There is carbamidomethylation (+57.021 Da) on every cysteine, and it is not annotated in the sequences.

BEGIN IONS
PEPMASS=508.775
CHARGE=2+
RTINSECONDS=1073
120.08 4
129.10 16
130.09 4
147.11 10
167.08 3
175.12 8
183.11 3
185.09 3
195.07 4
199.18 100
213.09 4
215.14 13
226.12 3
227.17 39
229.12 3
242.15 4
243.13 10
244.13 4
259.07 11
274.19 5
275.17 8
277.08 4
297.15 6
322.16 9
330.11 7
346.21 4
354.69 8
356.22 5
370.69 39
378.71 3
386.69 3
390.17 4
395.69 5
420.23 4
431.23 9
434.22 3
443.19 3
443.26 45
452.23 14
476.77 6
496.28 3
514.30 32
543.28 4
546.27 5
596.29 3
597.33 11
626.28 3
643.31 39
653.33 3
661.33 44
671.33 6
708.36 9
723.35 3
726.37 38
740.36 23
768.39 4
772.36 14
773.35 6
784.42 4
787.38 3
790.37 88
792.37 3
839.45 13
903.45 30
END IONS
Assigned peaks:
- y1-H2O, 129.10
- y1-NH3, 130.09
- y1, 147.11
- a2, 199.18
- int. LE-CO, 215.14
- int. PAG, 226.12
- b2, 227.17
- int. LE, 243.13
- int. EM[Oxidation]-H2O, 259.07
- y3, 275.17
- int. EM[Oxidation], 277.08
- int. APAG, 297.15
- y4, 346.21
- b3, 356.22
- y8-H2O 2+, 386.69
- int. LEM[Oxidation], 390.17
- y8 2+, 395.69
- y9-CH4SO 2+, 420.23
- y5, 443.26
- y9 2+, 452.23
- precursor-CH4SO 2+, 476.77
- y6, 514.30
- y7-CH4SO, 597.33
- b6-H2O, 653.33
- y7, 661.33
- b6, 671.33
- y8-CH4SO, 726.37
- y8-H2O, 772.36
- y8, 790.37
- y9-CH4SO, 839.45
- y9, 903.45
Rank 1: ILEM[Oxidation]APAGAK - very high, 99%
Elemental formula: C44H77N11O14S
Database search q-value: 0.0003
From protein: AO13 ankyrin (unc-44, Q17343)
Residues: 1070-1079
Organism: Caenorhabditis elegans
Residues the ladder does not order: G8-A9

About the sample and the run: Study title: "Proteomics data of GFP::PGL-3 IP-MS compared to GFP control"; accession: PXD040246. Taxonomy: Caenorhabditis elegans. Sample conditions: material: embryos; treatment: heat stress (26 °C); extract: GFP-Trap immunoprecipitation. Proteolytic enzyme: trypsin. Setup: Orbitrap Exploris 480, HCD.